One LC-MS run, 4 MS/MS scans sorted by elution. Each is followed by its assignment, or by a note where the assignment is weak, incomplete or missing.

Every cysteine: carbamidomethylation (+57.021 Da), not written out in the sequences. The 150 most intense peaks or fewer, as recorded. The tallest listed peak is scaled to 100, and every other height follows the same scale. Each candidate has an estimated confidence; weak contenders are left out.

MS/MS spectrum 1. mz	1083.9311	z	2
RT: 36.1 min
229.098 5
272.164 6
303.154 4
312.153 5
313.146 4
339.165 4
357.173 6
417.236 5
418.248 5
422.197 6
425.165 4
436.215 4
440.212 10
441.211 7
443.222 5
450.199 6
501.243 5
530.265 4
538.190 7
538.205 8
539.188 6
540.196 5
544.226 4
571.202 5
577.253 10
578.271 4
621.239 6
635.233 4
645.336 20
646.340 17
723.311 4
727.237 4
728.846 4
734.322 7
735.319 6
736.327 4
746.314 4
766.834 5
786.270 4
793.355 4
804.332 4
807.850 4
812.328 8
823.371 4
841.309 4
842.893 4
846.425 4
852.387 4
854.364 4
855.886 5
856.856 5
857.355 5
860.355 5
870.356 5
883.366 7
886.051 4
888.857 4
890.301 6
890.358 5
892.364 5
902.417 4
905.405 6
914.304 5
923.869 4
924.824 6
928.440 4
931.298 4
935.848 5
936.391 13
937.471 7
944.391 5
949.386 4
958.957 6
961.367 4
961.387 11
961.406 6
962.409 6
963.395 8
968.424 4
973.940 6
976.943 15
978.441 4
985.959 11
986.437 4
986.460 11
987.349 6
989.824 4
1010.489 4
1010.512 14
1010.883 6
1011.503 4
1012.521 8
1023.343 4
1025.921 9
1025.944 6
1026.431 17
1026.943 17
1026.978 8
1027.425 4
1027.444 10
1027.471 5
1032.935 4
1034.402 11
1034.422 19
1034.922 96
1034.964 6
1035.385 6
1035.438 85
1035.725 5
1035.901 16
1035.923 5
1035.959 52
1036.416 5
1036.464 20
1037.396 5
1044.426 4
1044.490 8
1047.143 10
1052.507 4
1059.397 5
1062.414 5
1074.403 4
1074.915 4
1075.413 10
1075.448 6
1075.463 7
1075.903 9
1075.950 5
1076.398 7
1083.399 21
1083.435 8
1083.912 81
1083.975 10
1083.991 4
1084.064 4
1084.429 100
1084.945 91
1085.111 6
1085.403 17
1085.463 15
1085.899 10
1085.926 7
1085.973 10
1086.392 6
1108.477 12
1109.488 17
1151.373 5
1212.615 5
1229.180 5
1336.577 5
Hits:
- TPAST(+79.97)PVS(+79.97)GTPQAS(+79.97)PMIER [0.40]
- TPAST(+79.97)PVSGT(+79.97)PQAS(+79.97)PMIER [0.30]
- T(+79.97)PASTPVS(+79.97)GTPQAS(+79.97)PMIER [0.05]
- something unlisted [0.25]
Positional isomers that this scan does not fully resolve.
Fragment assignments (first sequence): 339.165 b(4)-H2O; 357.173 b(4); 417.236 y(3); 440.212 b(5)-H3PO4; 530.265 y(4)-H2O; 538.190 b(5); 635.233 b(6); 645.336 y(5); 646.340 y(5) isotope; 734.322 b(7); 735.319 b(7) isotope; 736.327 b(7) 2nd isotope; 812.328 y(6); 856.856 y(15)-H3PO4++; 857.355 y(15)-H3PO4++ isotope; 860.355 b(9)-H3PO4; 883.366 y(7); 961.406 b(10)-H3PO4; 962.409 b(10)-H3PO4 isotope; 1010.512 y(9)-H3PO4; 1034.964 precursor-H3PO4++; 1059.397 b(10); 1075.413 precursor-NH3++; 1108.477 y(9)

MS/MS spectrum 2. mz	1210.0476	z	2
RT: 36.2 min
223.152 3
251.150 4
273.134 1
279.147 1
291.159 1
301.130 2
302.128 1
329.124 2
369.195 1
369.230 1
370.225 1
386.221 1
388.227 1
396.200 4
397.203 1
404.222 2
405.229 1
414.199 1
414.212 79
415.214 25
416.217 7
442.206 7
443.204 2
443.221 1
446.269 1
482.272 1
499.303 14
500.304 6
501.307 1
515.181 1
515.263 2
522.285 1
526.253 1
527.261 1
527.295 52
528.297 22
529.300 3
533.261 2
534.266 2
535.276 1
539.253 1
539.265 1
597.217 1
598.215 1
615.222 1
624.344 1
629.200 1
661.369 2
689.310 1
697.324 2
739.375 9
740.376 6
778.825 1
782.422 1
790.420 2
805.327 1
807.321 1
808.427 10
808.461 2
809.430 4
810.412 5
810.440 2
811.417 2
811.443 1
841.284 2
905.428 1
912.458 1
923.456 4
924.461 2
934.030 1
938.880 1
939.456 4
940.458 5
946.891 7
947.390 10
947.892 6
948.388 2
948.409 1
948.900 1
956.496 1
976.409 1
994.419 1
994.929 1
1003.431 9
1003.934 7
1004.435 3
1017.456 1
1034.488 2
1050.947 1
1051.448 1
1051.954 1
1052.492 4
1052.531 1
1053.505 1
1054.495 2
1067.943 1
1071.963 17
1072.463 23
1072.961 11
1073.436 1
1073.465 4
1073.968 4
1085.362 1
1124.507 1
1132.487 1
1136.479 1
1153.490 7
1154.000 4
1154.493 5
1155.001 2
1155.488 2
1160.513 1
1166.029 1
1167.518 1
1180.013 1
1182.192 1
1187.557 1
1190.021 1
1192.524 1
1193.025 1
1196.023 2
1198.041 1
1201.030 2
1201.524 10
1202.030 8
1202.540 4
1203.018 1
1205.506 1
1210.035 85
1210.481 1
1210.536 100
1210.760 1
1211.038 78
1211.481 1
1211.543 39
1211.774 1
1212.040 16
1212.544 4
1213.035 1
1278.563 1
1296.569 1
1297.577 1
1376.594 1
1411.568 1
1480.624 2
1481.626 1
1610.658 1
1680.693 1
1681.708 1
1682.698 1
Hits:
- IYHLPDAES(-18.01)DEDEDFKEQTR [0.70]
- IYHLPDAESD(-18.01)EDEDFKEQTR [0.15]
- something unlisted [0.15]
Positional isomers that this scan does not fully resolve.
Fragment assignments (first sequence): 251.150 int. HL; 273.134 int. YH-CO; 301.130 int. YH; 386.221 a(3); 396.200 b(3)-H2O; 397.203 b(3)-H2O isotope; 404.222 y(3); 405.229 y(3) isotope; 414.212 b(3); 415.214 b(3) isotope; 416.217 b(3) 2nd isotope; 499.303 a(4); 500.304 a(4) isotope; 501.307 a(4) 2nd isotope; 527.295 b(4); 528.297 b(4) isotope; 529.300 b(4) 2nd isotope; 533.261 y(4); 597.217 int. PDAES(-18.01)D; 624.344 b(5); 661.369 y(5); 739.375 b(6); 740.376 b(6) isotope; 782.422 a(7); 790.420 y(6)-H2O; 805.327 y(13)++; 808.427 y(6); 809.430 y(6) isotope; 810.412 b(7); 810.440 y(6) 2nd isotope; 811.417 b(7) isotope; 811.443 y(6) 3rd isotope; 923.456 y(7); 924.461 y(7) isotope; 939.456 b(8); 940.458 b(8) isotope; 946.891 y(16)++; 947.390 y(16)++ isotope; 947.892 y(16)++ 2nd isotope; 948.388 y(16)++ 3rd isotope; 994.419 y(17)-H2O++; 994.929 y(17)-H2O++ isotope; 1003.431 y(17)++; 1003.934 y(17)++ isotope; 1004.435 y(17)++ 2nd isotope; 1034.488 y(8)-H2O; 1052.492 y(8); 1071.963 y(18)++; 1072.463 y(18)++ isotope; 1072.961 y(18)++ 2nd isotope; 1073.465 y(18)++ 3rd isotope; 1153.490 y(19)++; 1154.000 y(19)++ isotope; 1154.493 y(19)++ 2nd isotope; 1155.001 y(19)++ 3rd isotope; 1167.518 y(9); 1201.030 precursor-H2O++; 1201.524 precursor-NH3++; 1202.030 precursor-NH3++ isotope; 1202.540 precursor-NH3++ 2nd isotope; 1210.035 precursor++; 1210.536 precursor++ isotope; 1211.038 precursor++ 2nd isotope; 1211.543 precursor++ 3rd isotope; 1278.563 y(10)-H2O; 1296.569 y(10); 1297.577 y(10) isotope; 1480.624 y(12); 1481.626 y(12) isotope; 1680.693 y(14); 1681.708 y(14) isotope; 1682.698 y(14) 2nd isotope

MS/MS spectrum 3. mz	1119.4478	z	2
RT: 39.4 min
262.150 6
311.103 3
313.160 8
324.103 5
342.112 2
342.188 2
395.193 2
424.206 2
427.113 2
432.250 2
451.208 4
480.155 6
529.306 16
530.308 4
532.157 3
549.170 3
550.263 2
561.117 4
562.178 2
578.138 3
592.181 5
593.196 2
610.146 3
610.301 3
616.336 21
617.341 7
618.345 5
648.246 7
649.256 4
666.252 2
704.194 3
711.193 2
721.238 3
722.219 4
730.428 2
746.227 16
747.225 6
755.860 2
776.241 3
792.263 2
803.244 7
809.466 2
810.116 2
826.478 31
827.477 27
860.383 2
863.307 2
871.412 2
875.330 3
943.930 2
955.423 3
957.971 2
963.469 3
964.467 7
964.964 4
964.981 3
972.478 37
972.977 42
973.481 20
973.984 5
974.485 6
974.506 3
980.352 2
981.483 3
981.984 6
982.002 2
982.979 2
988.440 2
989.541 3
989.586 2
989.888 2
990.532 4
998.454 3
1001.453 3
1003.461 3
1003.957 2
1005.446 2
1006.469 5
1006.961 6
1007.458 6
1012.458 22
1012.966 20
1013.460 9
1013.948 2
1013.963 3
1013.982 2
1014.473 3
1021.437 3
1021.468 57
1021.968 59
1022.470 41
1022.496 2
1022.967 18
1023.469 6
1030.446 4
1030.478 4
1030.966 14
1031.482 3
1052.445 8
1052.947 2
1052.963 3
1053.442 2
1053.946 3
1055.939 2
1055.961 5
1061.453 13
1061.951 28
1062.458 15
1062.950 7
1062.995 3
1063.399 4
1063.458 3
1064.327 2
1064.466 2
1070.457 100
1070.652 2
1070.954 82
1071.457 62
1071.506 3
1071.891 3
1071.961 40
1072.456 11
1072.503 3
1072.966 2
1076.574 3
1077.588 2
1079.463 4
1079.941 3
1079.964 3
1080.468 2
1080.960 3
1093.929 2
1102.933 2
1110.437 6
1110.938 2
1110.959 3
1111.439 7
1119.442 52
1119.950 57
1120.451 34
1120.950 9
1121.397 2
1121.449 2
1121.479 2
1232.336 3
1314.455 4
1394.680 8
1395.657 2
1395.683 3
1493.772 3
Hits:
- S(+79.97)RSS(+79.97)S(+79.97)VGSSSSYPISPAVSR [0.75]
- S(+79.97)RS(+79.97)SS(+79.97)VGSSSSYPISPAVSR [0.10]
- SRS(+79.97)S(+79.97)S(+79.97)VGSSSSYPISPAVSR [0.10]
Positional isomers that this scan does not fully resolve.
Fragment assignments (first sequence): 262.150 y(2); 313.160 b(3)-H3PO4; 324.103 b(2); 432.250 y(4); 480.155 b(4)-H3PO4; 529.306 y(5); 530.308 y(5) isotope; 561.117 b(4)-NH3; 578.138 b(4); 616.336 y(6); 617.341 y(6) isotope; 618.345 y(6) 2nd isotope; 746.227 b(6)-H3PO4; 747.225 b(6)-H3PO4 isotope; 803.244 b(7)-H3PO4; 809.466 y(8)-NH3; 826.478 y(8); 827.477 y(8) isotope; 980.352 b(18)-NH3++; 989.541 y(9); 1064.327 b(10)-H3PO4; 1070.457 precursor-H3PO4++; 1070.954 precursor-H3PO4++ isotope; 1071.457 precursor-H3PO4++ 2nd isotope; 1071.961 precursor-H3PO4++ 3rd isotope; 1076.574 y(10); 1110.437 precursor-H2O++; 1110.938 precursor-H2O++ isotope; 1119.442 precursor++; 1119.950 precursor++ isotope; 1120.451 precursor++ 2nd isotope; 1120.950 precursor++ 3rd isotope; 1232.336 b(11)-NH3; 1314.455 b(12)-H3PO4; 1394.680 y(14); 1395.683 y(14) isotope; 1493.772 y(15)

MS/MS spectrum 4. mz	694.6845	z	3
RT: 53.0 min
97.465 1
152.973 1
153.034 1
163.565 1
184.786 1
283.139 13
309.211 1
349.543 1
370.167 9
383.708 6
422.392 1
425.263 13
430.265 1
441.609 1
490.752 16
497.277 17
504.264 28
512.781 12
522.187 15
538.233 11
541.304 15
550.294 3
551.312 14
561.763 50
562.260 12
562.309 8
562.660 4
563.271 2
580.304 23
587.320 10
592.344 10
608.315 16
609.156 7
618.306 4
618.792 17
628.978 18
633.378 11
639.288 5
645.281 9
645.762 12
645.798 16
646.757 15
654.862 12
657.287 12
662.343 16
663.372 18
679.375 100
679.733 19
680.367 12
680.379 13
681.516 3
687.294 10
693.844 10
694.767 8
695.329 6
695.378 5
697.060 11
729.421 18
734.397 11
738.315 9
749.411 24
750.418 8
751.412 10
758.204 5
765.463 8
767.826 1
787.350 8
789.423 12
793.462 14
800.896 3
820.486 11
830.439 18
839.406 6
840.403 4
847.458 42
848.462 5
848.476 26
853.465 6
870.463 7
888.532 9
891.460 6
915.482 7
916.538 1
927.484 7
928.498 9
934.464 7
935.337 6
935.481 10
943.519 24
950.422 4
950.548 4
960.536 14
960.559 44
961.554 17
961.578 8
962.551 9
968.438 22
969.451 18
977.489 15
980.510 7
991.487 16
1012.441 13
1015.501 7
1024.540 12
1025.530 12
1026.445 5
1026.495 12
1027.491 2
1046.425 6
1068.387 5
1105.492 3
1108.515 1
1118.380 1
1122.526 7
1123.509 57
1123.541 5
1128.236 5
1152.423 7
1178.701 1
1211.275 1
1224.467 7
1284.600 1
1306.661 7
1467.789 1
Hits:
- PLSPANVPALPGETVTS(+79.97)PVR [0.95]
- PLSPANVPALPGETVT(+79.97)SPVR [0.05]
Positional isomers that this scan does not fully resolve.
Fragment assignments (first sequence): 283.139 int. PAN; 512.781 y(10)-H3PO4++; 538.233 y(4); 541.304 y(5)-H3PO4; 561.763 y(10)++; 562.260 y(10)++ isotope; 562.309 b(6)-H2O; 580.304 b(6); 618.306 y(11)++; 639.288 y(5); 662.343 b(7)-NH3; 679.375 b(7); 680.379 b(7) isotope; 830.439 b(9)-NH3; 839.406 y(7); 840.403 y(7) isotope; 847.458 b(9); 848.462 b(9) isotope; 870.463 y(8)-H3PO4; 927.484 y(9)-H3PO4; 943.519 b(10)-NH3; 950.422 y(8)-H2O; 960.559 b(10); 961.554 b(10) isotope; 962.551 b(10) 2nd isotope; 968.438 y(8); 1024.540 y(10)-H3PO4; 1105.492 y(10)-NH3; 1122.526 y(10); 1306.661 y(12)

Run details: Species: Homo sapiens. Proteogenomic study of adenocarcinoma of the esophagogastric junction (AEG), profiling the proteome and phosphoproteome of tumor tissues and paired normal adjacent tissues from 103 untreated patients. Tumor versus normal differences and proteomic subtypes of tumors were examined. Digestion protease: trypsin. The spectra were recorded on autoflex.